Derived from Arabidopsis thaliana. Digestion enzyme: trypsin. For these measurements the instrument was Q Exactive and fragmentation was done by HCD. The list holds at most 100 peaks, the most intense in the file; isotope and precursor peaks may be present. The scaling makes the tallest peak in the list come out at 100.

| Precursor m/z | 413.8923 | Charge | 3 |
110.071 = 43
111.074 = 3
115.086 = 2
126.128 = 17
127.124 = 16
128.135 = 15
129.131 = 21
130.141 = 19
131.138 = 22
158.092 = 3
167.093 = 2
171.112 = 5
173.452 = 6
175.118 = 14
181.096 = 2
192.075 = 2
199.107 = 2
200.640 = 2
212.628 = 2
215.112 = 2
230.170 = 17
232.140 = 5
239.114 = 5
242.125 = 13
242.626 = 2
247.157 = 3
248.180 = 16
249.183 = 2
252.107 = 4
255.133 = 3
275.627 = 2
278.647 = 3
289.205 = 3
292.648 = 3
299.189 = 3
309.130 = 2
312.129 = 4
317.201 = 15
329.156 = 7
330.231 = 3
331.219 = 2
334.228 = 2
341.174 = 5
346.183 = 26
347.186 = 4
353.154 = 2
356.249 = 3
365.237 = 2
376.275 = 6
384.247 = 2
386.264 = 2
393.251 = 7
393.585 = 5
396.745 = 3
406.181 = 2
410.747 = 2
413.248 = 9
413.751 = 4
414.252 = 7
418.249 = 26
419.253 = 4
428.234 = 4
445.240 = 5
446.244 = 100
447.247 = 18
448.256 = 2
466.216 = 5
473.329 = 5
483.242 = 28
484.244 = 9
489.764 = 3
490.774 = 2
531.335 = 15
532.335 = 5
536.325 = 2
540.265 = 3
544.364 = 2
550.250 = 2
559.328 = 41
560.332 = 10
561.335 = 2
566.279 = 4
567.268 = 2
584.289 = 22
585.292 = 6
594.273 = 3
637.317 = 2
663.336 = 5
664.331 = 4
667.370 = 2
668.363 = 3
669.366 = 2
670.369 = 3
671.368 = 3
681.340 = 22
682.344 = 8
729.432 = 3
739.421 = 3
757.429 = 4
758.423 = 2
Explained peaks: 175.118 is y1, 232.140 is y2, 346.183 is y3, 483.242 is y4, 242.125 is y4 2+, 584.289 is y5, 292.648 is y5 2+, 681.340 is y6, 341.174 is y6 2+, 317.201 is b1, 446.244 is b2, 559.328 is b3, 757.429 is b5, 158.092 is y1-NH3, 215.112 is y2-NH3, 329.156 is y3-NH3, 466.216 is y4-NH3, 566.279 is y5-H2O, 663.336 is y6-H2O, 428.234 is b2-H2O, 739.421 is b5-H2O, 289.205 is a1, 418.249 is a2, 531.335 is a3, 729.432 is a5, 171.112 is internal-PT-CO, 181.096 is internal-PT-H2O, 199.107 is internal-PT, 239.114 is internal-TH, 252.107 is internal-HN, 309.130 is internal-HNG, 353.154 is internal-THN, 110.071 is imm(H), 230.170 is tag ion, 126.128 is reporter, 127.124 is reporter, 128.135 is reporter, 129.131 is reporter, 130.141 is reporter, 131.138 is reporter, 111.074 is imm(H) isotope, 242.626 is y4 2+ isotope, 347.186 is y3 isotope, 419.253 is a2 isotope, 447.247 is b2 isotope, 484.244 is y4 isotope, 532.335 is a3 isotope, 560.332 is b3 isotope, 561.335 is b3 2nd isotope, 585.292 is y5 isotope, 682.344 is y6 isotope
Putative peptide: [TMT6plex]-SEIPTHNGR - 99%
Calculated monoisotopic mass: 1238.6570 Da | Precursor mass error: -1.6 ppm | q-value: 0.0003 | Precursor neutral mass: 1238.655 Da | Order not shown by the fragments: none